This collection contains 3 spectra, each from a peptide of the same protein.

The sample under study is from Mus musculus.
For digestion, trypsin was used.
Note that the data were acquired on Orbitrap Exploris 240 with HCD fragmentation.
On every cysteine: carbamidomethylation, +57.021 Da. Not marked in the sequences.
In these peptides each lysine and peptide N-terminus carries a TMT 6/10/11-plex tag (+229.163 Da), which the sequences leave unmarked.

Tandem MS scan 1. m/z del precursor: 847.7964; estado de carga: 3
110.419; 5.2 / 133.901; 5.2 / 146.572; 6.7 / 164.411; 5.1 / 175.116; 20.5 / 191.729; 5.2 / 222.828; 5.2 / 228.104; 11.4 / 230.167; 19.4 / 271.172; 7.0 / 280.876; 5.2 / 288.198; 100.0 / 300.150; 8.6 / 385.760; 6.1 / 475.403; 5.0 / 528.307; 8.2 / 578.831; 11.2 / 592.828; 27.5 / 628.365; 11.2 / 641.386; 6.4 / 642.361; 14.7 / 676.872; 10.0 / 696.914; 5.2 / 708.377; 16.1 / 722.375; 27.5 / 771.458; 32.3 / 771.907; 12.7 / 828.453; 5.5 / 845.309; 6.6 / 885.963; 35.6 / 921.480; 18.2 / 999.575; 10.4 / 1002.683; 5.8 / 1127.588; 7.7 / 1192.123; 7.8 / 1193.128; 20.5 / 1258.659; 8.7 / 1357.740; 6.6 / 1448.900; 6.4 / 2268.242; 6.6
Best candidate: GPGKQEEVCVIDALLADIR
Chance of being right: 99%
Other possibilities: -
Fragment assignments: 175.116 = y1 | 230.167 = tag ion | 271.172 = y2-17 | 288.198 = y2 | 300.150 = int. IDA | 528.307 = b6^2 | 592.828 = b7^2 | 642.361 = b8^2 | 722.375 = b9^2 | 771.458 = y7 | 771.907 = b10^2 | 828.453 = b11^2 | 885.963 = b12^2 | 921.480 = b13^2 | 999.575 = y9 | 1127.588 = b17^2 | 1258.659 = y11 | 1357.740 = y12

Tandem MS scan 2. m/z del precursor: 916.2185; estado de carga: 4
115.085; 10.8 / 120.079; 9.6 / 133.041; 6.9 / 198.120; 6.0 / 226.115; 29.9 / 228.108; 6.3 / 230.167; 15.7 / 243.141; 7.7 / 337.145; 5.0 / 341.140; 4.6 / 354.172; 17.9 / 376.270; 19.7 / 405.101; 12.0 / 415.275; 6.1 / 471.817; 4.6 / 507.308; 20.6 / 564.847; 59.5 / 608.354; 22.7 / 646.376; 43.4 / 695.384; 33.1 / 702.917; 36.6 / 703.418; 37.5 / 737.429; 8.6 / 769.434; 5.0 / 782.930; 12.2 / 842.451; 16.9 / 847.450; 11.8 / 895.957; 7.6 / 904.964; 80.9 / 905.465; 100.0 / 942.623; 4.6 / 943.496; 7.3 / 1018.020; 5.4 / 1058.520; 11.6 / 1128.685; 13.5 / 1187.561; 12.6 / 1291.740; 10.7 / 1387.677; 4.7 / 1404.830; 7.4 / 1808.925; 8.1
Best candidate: KLELADYLCEDPQQLSLEDTFSTMK
Chance of being right: 99%
Other possibilities: -
Fragment assignments: 120.079 = imm. F | 133.041 = imm. C(cam) | 198.120 = int. PQ-28 | 226.115 = int. PQ | 230.167 = tag ion | 341.140 = int. DPQ | 354.172 = int. PQQ | 376.270 = y1 | 405.101 = int. CED | 415.275 = b3^2 | 471.817 = b4^2 | 507.308 = y2 | 564.847 = b6^2 | 608.354 = y3 | 646.376 = b7^2 | 695.384 = y4 | 702.917 = b8^2 | 703.418 = b8^2 13C | 782.930 = b9^2 | 842.451 = y5 | 847.450 = b10^2 | 895.957 = b11-18^2 | 904.964 = b11^2 | 905.465 = b11^2 13C | 942.623 = b4 | 943.496 = y6 | 1058.520 = y7 | 1128.685 = b6 | 1187.561 = y8 | 1291.740 = b7 | 1387.677 = y10 | 1404.830 = b8 | 1808.925 = b11

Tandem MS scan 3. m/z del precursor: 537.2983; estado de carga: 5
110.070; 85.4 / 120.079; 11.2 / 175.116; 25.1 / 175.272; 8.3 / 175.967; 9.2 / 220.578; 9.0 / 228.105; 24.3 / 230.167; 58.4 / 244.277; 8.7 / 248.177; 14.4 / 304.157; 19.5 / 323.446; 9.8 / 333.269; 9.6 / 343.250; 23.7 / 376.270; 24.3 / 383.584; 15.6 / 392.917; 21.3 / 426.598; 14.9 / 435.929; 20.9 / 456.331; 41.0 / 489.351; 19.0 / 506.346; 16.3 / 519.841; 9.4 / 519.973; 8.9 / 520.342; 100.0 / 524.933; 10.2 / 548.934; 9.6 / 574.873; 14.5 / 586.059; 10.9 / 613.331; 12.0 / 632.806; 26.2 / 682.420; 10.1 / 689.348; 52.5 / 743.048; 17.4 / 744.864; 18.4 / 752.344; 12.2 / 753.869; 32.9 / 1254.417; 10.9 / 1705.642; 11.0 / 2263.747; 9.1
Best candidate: LLPEKHEIENLRAFTEER
Chance of being right: 99%
Other possibilities: -
Fragment assignments: 110.070 = imm. H | 120.079 = imm. F | 175.116 = y1 | 230.167 = tag ion | 304.157 = y2 | 343.250 = b1 | 392.917 = b6^3 | 435.929 = b7^3 | 456.331 = b2 | 520.342 = b5^2 | 632.806 = y10^2 | 682.420 = b4 | 689.348 = y11^2 | 743.048 = y16^3 | 744.864 = y12-18^2 | 752.344 = y6 | 753.869 = y12^2

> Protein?
Inverted formin-2 (Inf2, Q0GNC1).

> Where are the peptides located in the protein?
LLPEKHEIENLRAFTEER (711-728), KLELADYLCEDPQQLSLEDTFSTMK (923-947), GPGKQEEVCVIDALLADIR (996-1014).

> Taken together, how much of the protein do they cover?
That is 62 of 1273 residues, so 5%.